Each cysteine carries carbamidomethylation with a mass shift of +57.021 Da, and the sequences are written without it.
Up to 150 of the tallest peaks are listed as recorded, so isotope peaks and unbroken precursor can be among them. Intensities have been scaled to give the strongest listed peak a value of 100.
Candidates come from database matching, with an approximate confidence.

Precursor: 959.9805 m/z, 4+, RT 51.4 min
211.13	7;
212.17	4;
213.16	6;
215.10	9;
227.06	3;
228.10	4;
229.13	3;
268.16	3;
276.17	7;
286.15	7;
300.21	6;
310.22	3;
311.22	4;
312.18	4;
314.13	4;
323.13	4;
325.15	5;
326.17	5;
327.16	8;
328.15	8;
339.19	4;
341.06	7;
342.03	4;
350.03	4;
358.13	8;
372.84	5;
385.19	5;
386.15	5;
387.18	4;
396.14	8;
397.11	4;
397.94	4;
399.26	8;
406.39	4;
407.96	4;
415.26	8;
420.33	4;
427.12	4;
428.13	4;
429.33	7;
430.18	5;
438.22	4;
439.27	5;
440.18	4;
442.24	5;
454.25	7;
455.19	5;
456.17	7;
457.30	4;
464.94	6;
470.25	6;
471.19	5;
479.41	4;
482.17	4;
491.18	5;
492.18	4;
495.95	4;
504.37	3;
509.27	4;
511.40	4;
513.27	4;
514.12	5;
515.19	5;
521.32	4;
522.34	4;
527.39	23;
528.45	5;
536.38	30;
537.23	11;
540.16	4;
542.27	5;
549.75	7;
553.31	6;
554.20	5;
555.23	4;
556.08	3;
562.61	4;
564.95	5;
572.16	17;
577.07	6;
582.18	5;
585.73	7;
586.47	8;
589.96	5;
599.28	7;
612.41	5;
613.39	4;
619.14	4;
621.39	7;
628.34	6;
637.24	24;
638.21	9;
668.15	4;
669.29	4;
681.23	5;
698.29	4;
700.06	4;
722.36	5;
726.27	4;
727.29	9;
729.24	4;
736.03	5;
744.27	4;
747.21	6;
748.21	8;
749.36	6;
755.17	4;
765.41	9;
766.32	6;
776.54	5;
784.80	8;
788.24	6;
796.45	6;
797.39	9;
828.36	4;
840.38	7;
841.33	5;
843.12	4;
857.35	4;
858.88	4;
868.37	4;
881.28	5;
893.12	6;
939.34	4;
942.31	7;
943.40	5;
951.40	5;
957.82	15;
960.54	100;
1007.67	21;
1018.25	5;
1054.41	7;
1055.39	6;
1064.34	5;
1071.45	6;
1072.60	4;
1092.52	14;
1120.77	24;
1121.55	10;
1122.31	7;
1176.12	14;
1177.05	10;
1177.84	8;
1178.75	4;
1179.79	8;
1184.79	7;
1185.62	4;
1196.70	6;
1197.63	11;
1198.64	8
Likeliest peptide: QM[Oxidation]KPGSVIVDVAIDQGGIVETVDHITTHDQPTYEK
Match confidence: 99%
PTMs: oxidation on M2 | Molecular formula: C166H266N44O58S | Error: -0.2 ppm | Explained intensity: 13% | Backbone bonds with an ion: 8 of 34 | Observed mass: 3835.893 Da | Order not shown by the fragments: Q1-V7, V9-D10, V11-Q15, G17-D29, P31-T32, Y33-K35
Fragment ions:
| m/z | ion |
|---|---|
| 536.38 | b10++ |
| 1120.77 | y20++ |
| 637.24 | y5 |
| 1092.52 | y19++ |
| 765.41 | y6 |
| 638.21 | y5 M+1 |
| 1071.45 | b10 |
| 439.27 | y3 |
| 857.35 | b8 |
| 1072.60 | b10 M+1 |
| 744.27 | b7 |

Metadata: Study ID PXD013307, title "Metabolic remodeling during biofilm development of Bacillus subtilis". The sample was sourced from Bacillus subtilis subsp. subtilis NCIB 3610 = ATCC 6051 = DSM 10. Experimental condition: strain: NCIB 3610; material: pellicle biofilm cells; time: 28 h. Peptides were generated by digestion with trypsin. Fragmented by HCD. Fragment m/z values are accurate only to about 0.5.